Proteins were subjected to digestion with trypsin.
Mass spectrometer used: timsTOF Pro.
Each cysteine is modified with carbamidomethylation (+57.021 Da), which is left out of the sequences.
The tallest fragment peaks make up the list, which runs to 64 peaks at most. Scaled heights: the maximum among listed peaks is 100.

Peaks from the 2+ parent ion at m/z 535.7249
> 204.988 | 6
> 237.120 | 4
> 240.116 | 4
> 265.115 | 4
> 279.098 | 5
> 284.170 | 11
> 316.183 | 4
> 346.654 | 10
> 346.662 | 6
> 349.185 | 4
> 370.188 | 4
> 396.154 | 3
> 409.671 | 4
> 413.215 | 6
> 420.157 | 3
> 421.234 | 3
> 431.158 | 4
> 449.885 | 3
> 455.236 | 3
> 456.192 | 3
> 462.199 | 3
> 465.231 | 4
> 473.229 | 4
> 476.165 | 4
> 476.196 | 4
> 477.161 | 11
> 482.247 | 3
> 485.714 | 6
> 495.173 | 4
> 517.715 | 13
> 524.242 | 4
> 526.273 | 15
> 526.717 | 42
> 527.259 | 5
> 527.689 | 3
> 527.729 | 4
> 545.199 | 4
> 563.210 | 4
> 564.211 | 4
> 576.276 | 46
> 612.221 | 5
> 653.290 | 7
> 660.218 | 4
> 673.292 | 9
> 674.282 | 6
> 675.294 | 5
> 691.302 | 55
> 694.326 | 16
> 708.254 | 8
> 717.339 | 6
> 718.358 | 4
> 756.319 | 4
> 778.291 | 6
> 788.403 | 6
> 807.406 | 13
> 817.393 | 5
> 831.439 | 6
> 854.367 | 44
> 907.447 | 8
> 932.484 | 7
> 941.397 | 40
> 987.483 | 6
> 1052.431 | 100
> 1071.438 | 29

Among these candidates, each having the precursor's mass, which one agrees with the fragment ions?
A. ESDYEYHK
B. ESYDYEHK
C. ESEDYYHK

B, which is ESYDYEHK.

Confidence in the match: 99%
Annotated peaks: 284.17 -> y2; 413.22 -> y3; 576.28 -> y4; 691.30 -> y5; 854.37 -> y6; 941.40 -> y7; 495.17 -> b4; 673.29 -> y5-H2O; 674.28 -> y5-NH3; 462.20 -> y7-H2O 2+; 477.16 -> b4-H2O; 526.72 -> p-H2O 2+; 279.10 -> internal YD; 545.20 -> internal DYEH